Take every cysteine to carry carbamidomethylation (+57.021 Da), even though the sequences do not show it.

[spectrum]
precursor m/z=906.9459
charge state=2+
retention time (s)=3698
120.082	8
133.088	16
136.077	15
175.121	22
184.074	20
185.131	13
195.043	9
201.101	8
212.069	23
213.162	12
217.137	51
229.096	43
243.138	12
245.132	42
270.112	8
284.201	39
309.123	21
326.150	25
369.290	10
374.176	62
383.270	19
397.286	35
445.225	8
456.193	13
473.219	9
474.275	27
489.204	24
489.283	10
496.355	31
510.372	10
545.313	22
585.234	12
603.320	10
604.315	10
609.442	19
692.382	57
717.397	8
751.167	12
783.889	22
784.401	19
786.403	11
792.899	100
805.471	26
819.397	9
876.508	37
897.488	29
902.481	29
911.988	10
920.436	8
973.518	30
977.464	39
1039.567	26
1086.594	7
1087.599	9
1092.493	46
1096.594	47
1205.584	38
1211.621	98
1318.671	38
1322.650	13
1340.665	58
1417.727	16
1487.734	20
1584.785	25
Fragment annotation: 175.121 is y1 +R, 474.275 is y4 +GLE, 545.313 is y5 +A, 692.382 is y6 +F, 805.471 is y7 +I, 876.508 is y8 +A, 1039.567 is y9 +Y, 1096.594 is y10 +G, 1211.621 is y11 +N(deam), 1340.665 is y12 +E, 1487.734 is y13 +F, 1584.785 is y14 +P, 792.899 is y14++, 229.096 is b2 +NN, 326.150 is b3 +P, 473.219 is b4 +F, 1322.650 is y12-H2O, 783.889 is y14-H2O++, 212.069 is b2-NH3, 309.123 is b3-NH3, 456.193 is b4-NH3, 585.234 is b5-NH3, 201.101 is a2, 445.225 is a4, 185.131 is internal-AI, 217.137 is internal-PF-CO, 243.138 is internal-LE, 245.132 is internal-PF, 374.176 is internal-PFE, 489.204 is internal-PFEN(deam), 120.082 is immonium F, 136.077 is immonium Y
Proposed peptide: NNPFEN(deam)GYAIFAGLER
ID confidence: 99%
Modified residues: deamidation on N6 | Elemental formula: C82H117N21O26 | Precursor mass error: +16.2 ppm | Explained intensity: 62% | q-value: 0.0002

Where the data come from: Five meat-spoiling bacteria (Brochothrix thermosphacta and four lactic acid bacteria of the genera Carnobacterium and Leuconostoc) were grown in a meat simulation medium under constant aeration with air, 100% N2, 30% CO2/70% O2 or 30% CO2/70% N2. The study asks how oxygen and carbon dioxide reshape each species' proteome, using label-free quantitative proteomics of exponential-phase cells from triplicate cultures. Conditions of this sample: material: bacterial cells; medium: meat simulation medium; time: exponential growth phase. Digested with trypsin. The instrument in this experiment was Q Exactive HF-X; ions were fragmented by HCD.